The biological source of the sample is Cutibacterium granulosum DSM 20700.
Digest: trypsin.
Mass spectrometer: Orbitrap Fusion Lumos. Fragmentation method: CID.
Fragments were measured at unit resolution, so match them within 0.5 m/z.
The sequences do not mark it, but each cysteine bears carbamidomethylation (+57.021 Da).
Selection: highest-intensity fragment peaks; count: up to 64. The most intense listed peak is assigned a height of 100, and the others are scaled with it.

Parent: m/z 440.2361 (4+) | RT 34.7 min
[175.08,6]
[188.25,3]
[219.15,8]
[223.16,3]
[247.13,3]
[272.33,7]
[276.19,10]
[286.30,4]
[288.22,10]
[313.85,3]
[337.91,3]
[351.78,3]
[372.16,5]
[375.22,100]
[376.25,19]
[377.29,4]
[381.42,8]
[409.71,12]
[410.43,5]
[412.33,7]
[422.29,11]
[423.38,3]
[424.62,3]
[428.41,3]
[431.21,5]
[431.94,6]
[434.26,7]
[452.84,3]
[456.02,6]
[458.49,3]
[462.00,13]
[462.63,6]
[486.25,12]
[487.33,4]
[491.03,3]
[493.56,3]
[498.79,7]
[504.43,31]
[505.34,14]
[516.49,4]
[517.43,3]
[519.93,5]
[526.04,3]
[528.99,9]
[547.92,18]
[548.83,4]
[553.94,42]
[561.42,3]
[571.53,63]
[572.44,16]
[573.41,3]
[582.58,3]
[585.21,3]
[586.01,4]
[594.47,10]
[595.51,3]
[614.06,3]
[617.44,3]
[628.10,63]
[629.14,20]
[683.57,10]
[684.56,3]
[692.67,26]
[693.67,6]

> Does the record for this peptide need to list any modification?
No, none to report.

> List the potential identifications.
VFKPVMAHACLESIR [99%]

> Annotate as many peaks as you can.
ion	m/z
y(3) or b(3)	375.22
b(10) 2+ or b(5)	571.53
b(11) 2+	628.10
y(14) 3+	553.94
y(4)	504.43
y(12) 2+ or b(12) 2+	692.67
y(4) 13C	505.34
y(12) 3+ or b(12) 3+	462.00
y(4)-H2O	486.25
y(10) 2+	594.47
y(2)	288.22
b(12)-H2O 2+ or y(12)-H2O 2+	683.57
y(9) 2+	528.99
a(2)	219.15
y(1)	175.08
b(2)	247.13
y(5)	617.44

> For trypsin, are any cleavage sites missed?
Missed sites: 0.